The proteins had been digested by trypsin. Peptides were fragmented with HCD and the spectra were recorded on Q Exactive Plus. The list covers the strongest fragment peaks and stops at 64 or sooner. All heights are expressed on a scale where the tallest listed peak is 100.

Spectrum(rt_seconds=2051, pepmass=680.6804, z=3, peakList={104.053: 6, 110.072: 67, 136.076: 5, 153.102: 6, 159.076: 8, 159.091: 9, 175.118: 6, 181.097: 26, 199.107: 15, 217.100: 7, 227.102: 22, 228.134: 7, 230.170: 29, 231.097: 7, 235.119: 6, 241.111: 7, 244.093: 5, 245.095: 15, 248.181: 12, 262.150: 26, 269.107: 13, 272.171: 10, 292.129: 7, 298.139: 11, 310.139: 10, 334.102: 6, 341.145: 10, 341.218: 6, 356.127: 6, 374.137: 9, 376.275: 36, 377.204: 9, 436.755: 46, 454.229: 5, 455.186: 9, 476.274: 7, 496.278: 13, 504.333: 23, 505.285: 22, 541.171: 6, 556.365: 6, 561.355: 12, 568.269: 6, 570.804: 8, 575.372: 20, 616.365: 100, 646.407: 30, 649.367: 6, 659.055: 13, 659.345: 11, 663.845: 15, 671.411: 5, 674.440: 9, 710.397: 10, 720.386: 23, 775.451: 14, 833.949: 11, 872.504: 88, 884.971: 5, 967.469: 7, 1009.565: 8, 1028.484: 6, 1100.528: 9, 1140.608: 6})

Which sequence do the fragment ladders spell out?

Precursor: m/z 680.6804; charge: 3+; neutral mass: 2039.019 Da.

y ions in order from the C-terminus, measured from water plus a proton (19.018):
y1 376.275: +357.257 = K(+229.16)
y2 504.333: +128.058 = Q
y3 575.372: +71.039 = A
y4 646.407: +71.035 = A
y5 775.451: +129.044 = E
y6 872.504: +97.053 = P
y7 1009.565: +137.061 = H
y8 1140.608: +131.043 = M
Subtract the last y ion from the whole peptide (MH+): 899.42 = unidentified residues

The b ladder begins at 1.007 (a proton) and is read from the N-terminus:
b2 245.095: +244.088 = a mass that would fit D + E, or M(+15.99) + P
b3 374.137: +129.042 = E

Between the cleavages of b 374.137 and y 1140.608, by the precursor mass: 526.29 = unidentified residues

Reading, N- to C-terminus: [244.088 Da]E[526.29 Da]MHPEAAQK(+229.16) (unresolved stretches are given as masses).

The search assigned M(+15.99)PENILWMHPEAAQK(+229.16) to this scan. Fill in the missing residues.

- M(+15.99)P: calculated 244.088, observed 244.088
- NILW: calculated 526.290, observed 526.29
Its calculated mass is 2039.017 Da, and the precursor gives 2039.019.

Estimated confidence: probable
Peak annotations:
m/z 872.504: y6
m/z 110.072: H immonium
m/z 436.755: y6^2+
m/z 376.275: y1
m/z 646.407: y4
m/z 230.170: intact tag
m/z 181.097: b2-64
m/z 720.386: y10^2+
m/z 504.333: y2
m/z 505.285: y7^2+
m/z 227.102: internal PE
m/z 575.372: y3
m/z 199.107: internal PE-28
m/z 245.095: b2
m/z 663.845: y9^2+
m/z 775.451: y5
m/z 496.278: y7-18^2+
m/z 269.107: internal MH
m/z 833.949: y12^2+
m/z 298.139: internal PEA
m/z 659.345: prec-64^3+
m/z 310.139: b3-64
m/z 341.145: internal PEN
m/z 159.091: W immonium
m/z 455.186: internal WMH
m/z 374.137: b3
m/z 1009.565: y7
m/z 570.804: y8^2+
m/z 967.469: b8-64
m/z 228.134: internal NI
m/z 241.111: internal MH-28
m/z 217.100: a2
m/z 235.119: internal HP
m/z 1140.608: y8
m/z 568.269: internal LWMH
m/z 341.218: internal NIL
m/z 104.053: M immonium
m/z 356.127: b3-18
m/z 244.093: internal EN
m/z 454.229: internal PENI